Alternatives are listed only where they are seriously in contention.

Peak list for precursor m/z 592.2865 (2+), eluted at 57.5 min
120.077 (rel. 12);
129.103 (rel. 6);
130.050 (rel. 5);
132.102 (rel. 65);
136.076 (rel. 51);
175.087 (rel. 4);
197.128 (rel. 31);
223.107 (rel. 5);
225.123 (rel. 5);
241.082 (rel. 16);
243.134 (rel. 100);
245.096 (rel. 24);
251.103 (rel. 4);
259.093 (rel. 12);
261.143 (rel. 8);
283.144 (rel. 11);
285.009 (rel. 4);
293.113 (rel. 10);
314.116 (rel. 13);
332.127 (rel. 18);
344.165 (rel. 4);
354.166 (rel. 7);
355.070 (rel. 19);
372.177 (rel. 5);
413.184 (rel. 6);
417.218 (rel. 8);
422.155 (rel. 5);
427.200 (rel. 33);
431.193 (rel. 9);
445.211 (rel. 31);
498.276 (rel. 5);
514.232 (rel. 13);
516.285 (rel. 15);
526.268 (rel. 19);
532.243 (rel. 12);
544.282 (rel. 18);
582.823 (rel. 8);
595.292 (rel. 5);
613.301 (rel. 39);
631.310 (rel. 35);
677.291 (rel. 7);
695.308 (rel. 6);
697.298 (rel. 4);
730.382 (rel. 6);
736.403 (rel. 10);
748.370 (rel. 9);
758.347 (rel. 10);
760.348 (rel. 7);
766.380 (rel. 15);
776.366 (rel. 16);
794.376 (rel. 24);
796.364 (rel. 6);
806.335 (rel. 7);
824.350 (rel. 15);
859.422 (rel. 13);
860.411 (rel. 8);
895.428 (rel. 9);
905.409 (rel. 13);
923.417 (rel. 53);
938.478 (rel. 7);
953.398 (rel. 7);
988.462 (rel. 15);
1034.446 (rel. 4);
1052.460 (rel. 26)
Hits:
1. VPM[+15.9949]SLSYEEL, probability 90%
2. PVM[+15.9949]SLSYEEL, probability 5%
These differ by one swap of neighbours.
Mods: oxidation on M3
Elemental formula: C52H82N10O19S
Calculated monoisotopic mass: 1182.5478 Da
Precursor mass error: +9.0 ppm
Matched intensity: 75%
Backbone bonds with an ion: 8 of 9
From protein: Condensin-2 complex subunit H2 (NCAPH2, Q6IBW4)
Residues: 461-470
Ions assigned for the leading candidate: 243.134 (y2-H2O), 132.102 (y1), 923.417 (b8), 136.076 (immonium Y), 613.301 (b6-H2O), 631.310 (b6), 445.211 (PM[+15.9949]SL internal), 197.128 (b2), 1052.460 (b9), 794.376 (b7), 245.096 (PM[+15.9949] internal), 526.268 (b5-H2O), 544.282 (b5), 332.127 (PM[+15.9949]S internal), 241.082 (EE-H2O internal), 776.366 (b7-H2O), 516.285 (a5), 988.462 (b9-CH4SO), 766.380 (a7), 905.409 (b8-H2O), 859.422 (b8-CH4SO), 314.116 (PM[+15.9949]S-H2O internal), 532.243 (PM[+15.9949]SLS internal), 259.093 (EE internal), 293.113 (YE internal), 431.193 (b4), 895.428 (a8), 261.143 (y2), 413.184 (b4-H2O), 695.308 (PM[+15.9949]SLSY internal), 372.177 (y3-H2O), 223.107 (SY-CO internal), 422.155 (YEE internal), 1034.446 (b9-H2O), 251.103 (SY internal), 344.165 (b3)

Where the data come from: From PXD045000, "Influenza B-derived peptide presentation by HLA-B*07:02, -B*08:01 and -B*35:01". This one is from Homo sapiens. Cryomilled cell lysis, HLA-I immunoaffinity purification with W6/32, acid elution, RP-HPLC fractionation pooled into 9 pools, iRT peptides spiked; DDA LC-MS/MS on Q Exactive Plus. The sample: strain: C1R.B*35:01; material: B-lymphoblastoid cells; genotype: transfected with HLA-B*35:01; treatment: uninfected; extract: HLA class I peptides immunopurified with W6/32 antibody; fraction: pool 4. Protease treatment was omitted before the peptides were measured.